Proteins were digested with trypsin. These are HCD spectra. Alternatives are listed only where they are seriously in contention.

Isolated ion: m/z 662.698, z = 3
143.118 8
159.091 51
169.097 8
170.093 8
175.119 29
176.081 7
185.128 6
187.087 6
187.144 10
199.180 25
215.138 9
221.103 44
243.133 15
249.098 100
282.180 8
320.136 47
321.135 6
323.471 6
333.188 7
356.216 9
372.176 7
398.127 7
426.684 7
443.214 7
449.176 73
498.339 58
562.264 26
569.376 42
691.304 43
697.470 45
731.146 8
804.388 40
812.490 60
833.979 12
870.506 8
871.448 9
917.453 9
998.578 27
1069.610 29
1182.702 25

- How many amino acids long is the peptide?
  Residue count: 17.

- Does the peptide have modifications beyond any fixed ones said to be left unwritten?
  Yep: cyclisation to pyroglutamate on the N-terminus.

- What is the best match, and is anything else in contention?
  1. (pyro)-QHAEIEILAWDKAPILR [0.99]

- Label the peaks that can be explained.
  159.091 = Imm-W, 169.097 = int. AP, 175.119 = y1, 185.128 = int. LA, 215.138 = int. EI-CO, 221.103 = a2, 243.133 = int. EI, 249.098 = b2, 282.180 = int. API, 320.136 = b3, 356.216 = int. IEI, 372.176 = int. EIE, 443.214 = int. AEIE, 449.176 = b4, 498.339 = y4, 562.264 = b5, 569.376 = y5, 691.304 = b6, 697.470 = y6, 804.388 = b7, 812.490 = y7, 833.979 = y14^2, 998.578 = y8, 1069.610 = y9, 1182.702 = y10

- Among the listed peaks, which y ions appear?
  y1, y4, y5, y6, y7, y8, y9, y10 and y14.

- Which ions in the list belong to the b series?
  b2, b3, b4, b5, b6 and b7.

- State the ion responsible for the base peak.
  Identity of m/z 249.098: b2 - the first 2 residues (QH), charge 1+.